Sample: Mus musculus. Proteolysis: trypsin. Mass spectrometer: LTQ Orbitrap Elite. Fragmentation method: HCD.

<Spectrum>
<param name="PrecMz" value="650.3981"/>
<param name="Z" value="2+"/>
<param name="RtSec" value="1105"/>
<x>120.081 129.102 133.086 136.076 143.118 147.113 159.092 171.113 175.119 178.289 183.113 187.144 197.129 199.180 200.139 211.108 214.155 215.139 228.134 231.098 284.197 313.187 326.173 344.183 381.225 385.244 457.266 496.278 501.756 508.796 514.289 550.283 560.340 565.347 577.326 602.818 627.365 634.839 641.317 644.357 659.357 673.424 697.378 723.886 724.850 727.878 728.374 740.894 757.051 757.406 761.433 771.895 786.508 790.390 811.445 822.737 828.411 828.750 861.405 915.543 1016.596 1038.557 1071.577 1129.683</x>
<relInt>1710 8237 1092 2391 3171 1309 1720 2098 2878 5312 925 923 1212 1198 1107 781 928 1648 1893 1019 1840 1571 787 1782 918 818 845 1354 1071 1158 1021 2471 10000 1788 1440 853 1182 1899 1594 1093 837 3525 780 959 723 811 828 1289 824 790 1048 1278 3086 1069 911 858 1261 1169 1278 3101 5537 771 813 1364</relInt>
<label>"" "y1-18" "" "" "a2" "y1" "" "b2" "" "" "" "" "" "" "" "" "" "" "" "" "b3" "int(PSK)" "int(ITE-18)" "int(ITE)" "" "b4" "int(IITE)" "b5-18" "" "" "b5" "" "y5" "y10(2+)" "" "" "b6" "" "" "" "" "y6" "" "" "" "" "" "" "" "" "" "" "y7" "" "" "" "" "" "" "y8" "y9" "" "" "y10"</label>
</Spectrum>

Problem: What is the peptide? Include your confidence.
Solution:
1. GIITEIIPSKTK, probability 99%